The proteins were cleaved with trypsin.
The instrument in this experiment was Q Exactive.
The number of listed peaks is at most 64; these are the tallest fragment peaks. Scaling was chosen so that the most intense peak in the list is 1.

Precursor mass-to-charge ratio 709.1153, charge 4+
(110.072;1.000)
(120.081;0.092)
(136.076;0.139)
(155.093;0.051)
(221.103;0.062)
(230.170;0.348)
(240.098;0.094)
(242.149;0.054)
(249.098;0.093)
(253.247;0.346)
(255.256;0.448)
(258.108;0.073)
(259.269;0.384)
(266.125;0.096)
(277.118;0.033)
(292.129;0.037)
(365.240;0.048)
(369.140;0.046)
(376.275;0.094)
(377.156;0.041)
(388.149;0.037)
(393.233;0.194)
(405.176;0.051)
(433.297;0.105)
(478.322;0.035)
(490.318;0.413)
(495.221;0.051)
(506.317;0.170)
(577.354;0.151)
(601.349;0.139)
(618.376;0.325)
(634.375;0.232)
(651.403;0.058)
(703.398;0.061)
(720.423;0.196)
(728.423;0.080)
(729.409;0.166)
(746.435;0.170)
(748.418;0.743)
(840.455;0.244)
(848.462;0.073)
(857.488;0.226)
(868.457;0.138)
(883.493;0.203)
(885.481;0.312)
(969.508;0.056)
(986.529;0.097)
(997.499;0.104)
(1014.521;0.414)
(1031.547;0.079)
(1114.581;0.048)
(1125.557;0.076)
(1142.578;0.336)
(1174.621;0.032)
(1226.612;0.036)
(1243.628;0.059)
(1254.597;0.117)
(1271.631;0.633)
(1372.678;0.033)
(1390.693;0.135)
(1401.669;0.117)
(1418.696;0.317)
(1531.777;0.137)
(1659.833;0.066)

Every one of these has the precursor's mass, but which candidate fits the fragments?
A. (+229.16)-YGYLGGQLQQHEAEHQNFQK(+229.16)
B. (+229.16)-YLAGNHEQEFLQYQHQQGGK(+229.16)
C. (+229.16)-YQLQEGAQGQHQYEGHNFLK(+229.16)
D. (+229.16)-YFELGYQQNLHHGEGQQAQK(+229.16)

B, (+229.16)-YLAGNHEQEFLQYQHQQGGK(+229.16). b and y ions with a match: 5 for A, 19 for B, 3 for C and 3 for D.

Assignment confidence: firm
Fragment ions: 110.07 -> H immonium, 748.42 -> b5, 1271.63 -> b9, 1014.52 -> b7, 490.32 -> y3, 230.17 -> cleaved tag, 1142.58 -> b8, 618.38 -> y4, 1418.70 -> b10, 885.48 -> b6, 634.38 -> b4, 857.49 -> a6, 883.49 -> y6, 720.42 -> a5, 393.23 -> b1, 746.44 -> y5, 506.32 -> b2, 729.41 -> y5-NH3, 577.35 -> b3, 136.08 -> Y immonium, 601.35 -> y4-NH3, 868.46 -> b6-NH3, 1531.78 -> b11, 1390.69 -> a10, 1401.67 -> b10-NH3, 1254.60 -> b9-NH3, 433.30 -> y2, 997.50 -> b7-NH3, 986.53 -> a7, 266.13 -> internal-QH, 376.28 -> y1, 240.10 -> internal-EQ-H2O, 120.08 -> F immonium, 1125.56 -> b8-NH3, 258.11 -> internal-EQ, 1659.83 -> b12, 1243.63 -> a9, 242.15 -> internal-LQ, 405.18 -> internal-QEF, 365.24 -> a1, 1114.58 -> a8, 292.13 -> internal-QY, 478.32 -> a2, 277.12 -> internal-EF, 1174.62 -> y8